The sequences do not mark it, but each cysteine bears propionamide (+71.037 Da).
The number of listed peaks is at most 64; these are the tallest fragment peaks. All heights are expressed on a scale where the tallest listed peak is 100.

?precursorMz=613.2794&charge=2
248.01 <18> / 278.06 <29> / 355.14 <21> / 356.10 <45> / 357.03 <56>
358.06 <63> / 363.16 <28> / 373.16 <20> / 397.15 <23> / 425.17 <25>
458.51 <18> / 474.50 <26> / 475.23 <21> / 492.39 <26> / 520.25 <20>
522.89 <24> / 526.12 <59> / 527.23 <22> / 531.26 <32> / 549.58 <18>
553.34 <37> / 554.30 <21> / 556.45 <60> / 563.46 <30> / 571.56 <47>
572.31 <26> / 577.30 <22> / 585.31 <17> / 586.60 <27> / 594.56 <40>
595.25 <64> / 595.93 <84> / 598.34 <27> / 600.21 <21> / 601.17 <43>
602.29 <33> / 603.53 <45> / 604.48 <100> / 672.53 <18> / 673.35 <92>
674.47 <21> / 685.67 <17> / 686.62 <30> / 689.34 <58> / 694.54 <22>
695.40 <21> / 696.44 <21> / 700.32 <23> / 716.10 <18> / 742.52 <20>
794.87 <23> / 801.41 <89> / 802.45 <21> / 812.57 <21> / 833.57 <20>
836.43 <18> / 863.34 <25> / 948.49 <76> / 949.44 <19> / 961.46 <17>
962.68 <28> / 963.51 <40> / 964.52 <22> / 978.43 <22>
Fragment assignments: 248.01 y2 +TK, 363.16 y3 +D, 526.12 y4 +Y, 673.35 y5 +F, 801.41 y6 +Q, 948.49 y7 +F, 556.45 y8^2+ +Y, 278.06 b3 +GGY, 425.17 b4 +F, 553.34 b5 +Q, 700.32 b6 +F, 863.34 b7 +Y, 978.43 b8 +D, 961.46 b8-NH3, 397.15 a4, 604.48 precursor-H2O^2+, 527.23 y4 iso1, 674.47 y5 iso1, 802.45 y6 iso1, 949.44 y7 iso1
Best candidate: GGYFQFYDTK
Assignment confidence: 99%
Modifications: none; Theoretical neutral mass: 1224.5451 Da; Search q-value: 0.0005; Measured neutral mass: 1224.544 Da; Residues the ladder does not order: T9-K10

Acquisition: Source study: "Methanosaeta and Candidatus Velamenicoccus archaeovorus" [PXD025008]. Digestion: trypsin. Acquisition details: instrument LTQ Orbitrap Velos, fragmentation CID. Fragment masses are of low resolution, good to about 0.5 m/z.